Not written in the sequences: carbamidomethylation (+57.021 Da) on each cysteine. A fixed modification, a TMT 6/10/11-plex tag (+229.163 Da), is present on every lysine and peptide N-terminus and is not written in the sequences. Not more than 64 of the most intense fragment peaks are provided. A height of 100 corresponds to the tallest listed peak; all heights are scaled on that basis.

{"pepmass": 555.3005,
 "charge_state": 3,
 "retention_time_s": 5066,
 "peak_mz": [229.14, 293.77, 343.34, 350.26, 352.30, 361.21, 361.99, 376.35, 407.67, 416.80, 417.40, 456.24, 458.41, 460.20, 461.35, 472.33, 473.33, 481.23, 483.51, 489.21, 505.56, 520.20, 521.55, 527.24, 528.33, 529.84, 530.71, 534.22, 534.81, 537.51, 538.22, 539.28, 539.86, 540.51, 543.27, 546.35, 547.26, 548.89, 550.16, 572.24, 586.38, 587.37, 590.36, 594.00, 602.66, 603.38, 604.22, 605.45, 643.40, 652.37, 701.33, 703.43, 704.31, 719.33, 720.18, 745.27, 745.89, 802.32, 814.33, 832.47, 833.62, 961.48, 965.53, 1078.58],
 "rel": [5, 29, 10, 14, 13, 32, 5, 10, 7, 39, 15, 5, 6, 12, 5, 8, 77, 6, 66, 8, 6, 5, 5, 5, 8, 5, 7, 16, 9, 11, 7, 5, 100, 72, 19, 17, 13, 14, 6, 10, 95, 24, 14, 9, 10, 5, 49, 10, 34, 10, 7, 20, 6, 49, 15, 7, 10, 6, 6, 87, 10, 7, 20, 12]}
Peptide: TGTTIEIDGSVWR
Match confidence: moderate, 65%
Next best: TGTTIELDGSVWR [very low, 30%]
Labelled peaks (top candidate):
mz,ion
361.21,y2
416.80,y7^2 or b6^2
460.20,y3
473.33,b7^2
481.23,y8^2
489.21,b3
530.71,b8^2
547.26,y4
572.24,b4-18
590.36,b4
594.00,b10-18^2
604.22,y5
643.40,b11-18^2
652.37,b11^2
701.33,y6-18
703.43,b5
704.31,b5 13C
719.33,y6
720.18,y6 13C
745.89,b12^2
832.47,y7 or b6
961.48,y8

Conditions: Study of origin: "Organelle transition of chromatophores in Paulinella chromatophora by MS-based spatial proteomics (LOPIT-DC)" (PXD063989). Sample from Paulinella chromatophora. Bead-beating lysis, differential centrifugation into 10 fractions plus lysate; protein aggregation capture with trypsin digestion; TMT 11-plex labelling and pooling; 8 peptide fractions by BioSPE PepFrac tips; Orbitrap Fusion Lumos. Sample details: material: cells; channels: 10 differential centrifugation fractions plus whole cell lysate. Enzyme: trypsin. Setup: Orbitrap Fusion Lumos, CID. Fragment masses are of low resolution, good to about 0.5 m/z.